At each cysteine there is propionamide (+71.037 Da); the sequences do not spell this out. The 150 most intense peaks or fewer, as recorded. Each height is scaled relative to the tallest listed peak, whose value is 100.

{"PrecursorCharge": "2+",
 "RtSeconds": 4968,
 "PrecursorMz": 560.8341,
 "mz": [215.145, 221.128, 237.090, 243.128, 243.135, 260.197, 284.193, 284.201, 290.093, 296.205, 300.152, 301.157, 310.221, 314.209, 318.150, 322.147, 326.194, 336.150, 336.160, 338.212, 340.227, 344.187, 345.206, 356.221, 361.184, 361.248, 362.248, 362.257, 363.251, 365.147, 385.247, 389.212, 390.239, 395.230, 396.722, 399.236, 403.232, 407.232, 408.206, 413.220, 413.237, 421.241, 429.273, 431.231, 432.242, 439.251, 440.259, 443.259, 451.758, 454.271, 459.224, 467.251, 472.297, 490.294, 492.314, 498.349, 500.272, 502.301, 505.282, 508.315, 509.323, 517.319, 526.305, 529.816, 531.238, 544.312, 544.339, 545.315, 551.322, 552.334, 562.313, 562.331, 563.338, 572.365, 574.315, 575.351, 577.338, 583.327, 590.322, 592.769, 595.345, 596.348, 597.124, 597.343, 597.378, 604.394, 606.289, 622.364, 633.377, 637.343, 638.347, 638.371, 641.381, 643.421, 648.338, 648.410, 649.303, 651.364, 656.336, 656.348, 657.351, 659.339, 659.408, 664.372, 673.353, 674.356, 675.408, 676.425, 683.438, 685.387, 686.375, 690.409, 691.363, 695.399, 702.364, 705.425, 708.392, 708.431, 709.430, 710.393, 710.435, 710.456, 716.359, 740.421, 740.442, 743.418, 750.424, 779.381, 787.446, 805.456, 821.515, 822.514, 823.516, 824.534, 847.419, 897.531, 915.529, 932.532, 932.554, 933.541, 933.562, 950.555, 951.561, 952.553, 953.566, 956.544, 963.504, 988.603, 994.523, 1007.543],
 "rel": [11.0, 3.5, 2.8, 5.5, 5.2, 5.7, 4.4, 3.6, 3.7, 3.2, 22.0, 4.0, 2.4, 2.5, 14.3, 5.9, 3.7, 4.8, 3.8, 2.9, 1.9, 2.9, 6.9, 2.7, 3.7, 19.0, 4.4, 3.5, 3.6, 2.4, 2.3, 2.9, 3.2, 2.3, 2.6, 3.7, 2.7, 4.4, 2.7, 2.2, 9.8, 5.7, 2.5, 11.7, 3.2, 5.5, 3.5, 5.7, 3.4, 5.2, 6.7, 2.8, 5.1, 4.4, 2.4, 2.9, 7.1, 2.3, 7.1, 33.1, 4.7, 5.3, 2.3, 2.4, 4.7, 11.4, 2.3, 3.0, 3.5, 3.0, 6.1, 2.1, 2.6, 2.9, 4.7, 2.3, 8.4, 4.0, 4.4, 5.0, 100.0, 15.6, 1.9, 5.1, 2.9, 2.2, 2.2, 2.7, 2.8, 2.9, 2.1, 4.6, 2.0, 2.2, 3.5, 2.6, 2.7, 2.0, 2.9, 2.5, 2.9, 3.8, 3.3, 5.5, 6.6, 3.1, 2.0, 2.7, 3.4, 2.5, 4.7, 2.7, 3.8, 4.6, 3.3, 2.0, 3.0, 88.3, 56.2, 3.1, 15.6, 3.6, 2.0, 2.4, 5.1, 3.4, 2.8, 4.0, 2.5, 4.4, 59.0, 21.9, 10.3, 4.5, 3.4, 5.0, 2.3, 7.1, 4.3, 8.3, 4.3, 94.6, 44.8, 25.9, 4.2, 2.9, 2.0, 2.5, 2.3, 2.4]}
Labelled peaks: int. IE at 243.135 | y2 at 260.197 | b3 at 300.152 | b3 iso1 at 301.157 | int. ILS at 314.209 | int. IEI at 356.221 | y3 at 361.248 | y3 iso1 at 362.248 | a4 at 385.247 | b4-H2O at 395.230 | b4 at 413.237 | y4 at 508.315 | y4 iso1 at 509.323 | y5-H2O at 577.338 | y5 at 595.345 | y5 iso1 at 596.348 | y6-H2O at 690.409 | y6 at 708.431 | y6 iso1 at 709.430 | y6 iso2 at 710.435 | y7 at 821.515 | y7 iso1 at 822.514 | y7 iso2 at 823.516 | y8-H2O at 932.554 | y8-NH3 at 933.541 | y8-H2O iso1 at 933.562 | y8 at 950.555 | y8 iso1 at 951.561 | b9-H2O at 956.544
Peptide matches:
- GIEILSFTIK (confidence 0.99)
Modifications: none
Chemical formula: C53H89N11O15
Theoretical neutral mass: 1119.6540 Da
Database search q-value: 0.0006
Protein: Flotillin-2 (FLOT2, Q14254)
Neutral mass: 1119.654 Da
Specificity: one end was not made by the enzyme

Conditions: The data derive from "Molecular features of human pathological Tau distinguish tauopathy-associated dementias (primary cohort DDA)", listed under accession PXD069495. organism=Homo sapiens. Digestion: trypsin. Instrument: timsTOF Pro.